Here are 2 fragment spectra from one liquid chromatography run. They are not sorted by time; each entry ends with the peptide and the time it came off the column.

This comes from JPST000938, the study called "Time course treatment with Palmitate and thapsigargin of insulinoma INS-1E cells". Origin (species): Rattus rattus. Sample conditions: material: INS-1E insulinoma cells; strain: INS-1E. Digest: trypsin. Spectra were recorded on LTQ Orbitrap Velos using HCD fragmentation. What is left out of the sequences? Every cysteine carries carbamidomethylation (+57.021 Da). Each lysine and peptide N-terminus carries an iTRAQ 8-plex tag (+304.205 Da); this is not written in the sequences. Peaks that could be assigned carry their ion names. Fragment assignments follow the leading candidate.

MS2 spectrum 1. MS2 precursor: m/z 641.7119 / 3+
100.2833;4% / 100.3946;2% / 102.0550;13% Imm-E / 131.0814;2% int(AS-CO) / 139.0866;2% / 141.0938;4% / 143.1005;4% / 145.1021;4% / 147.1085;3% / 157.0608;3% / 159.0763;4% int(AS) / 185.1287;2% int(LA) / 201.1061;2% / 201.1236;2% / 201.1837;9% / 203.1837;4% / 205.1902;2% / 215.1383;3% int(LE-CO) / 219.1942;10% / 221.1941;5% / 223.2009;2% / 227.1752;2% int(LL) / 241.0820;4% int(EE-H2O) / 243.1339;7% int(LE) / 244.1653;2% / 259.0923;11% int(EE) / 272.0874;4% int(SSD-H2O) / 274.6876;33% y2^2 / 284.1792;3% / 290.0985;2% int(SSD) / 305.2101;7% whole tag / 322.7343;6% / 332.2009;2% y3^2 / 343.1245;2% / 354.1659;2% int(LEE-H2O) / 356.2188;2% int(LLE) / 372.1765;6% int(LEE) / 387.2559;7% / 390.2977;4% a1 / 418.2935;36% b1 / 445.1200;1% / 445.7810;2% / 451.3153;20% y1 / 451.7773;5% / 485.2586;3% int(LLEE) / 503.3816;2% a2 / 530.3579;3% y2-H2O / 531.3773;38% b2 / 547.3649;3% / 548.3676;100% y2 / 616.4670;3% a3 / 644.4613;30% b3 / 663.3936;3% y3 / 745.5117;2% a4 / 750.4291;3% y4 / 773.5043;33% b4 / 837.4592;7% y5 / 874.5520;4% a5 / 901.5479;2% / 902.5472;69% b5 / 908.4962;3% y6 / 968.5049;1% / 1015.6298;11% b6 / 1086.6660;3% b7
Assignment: ILLEELASSDPK, probability 99%
Recorded at 55.7 min

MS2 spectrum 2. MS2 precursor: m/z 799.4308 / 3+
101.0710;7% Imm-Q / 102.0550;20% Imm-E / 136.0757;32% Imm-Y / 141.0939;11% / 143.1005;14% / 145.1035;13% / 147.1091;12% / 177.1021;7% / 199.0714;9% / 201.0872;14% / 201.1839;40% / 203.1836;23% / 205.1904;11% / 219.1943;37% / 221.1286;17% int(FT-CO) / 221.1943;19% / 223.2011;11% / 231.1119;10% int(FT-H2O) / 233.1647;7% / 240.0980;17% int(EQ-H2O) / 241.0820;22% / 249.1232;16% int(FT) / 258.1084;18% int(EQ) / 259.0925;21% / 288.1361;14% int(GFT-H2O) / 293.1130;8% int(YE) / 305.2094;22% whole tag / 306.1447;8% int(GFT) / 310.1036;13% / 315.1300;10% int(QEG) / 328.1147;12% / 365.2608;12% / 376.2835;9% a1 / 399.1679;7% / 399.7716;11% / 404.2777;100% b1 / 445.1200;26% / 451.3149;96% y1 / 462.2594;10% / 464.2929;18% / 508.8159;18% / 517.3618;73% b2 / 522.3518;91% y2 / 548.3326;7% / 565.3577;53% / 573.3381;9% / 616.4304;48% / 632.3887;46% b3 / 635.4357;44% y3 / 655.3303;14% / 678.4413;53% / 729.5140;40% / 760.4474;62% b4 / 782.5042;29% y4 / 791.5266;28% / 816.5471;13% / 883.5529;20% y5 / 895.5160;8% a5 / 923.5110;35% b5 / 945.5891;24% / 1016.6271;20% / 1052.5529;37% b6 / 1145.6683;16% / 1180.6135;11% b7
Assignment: VLDQYEQEGFTFLAK, probability 99%
Recorded at 60.5 min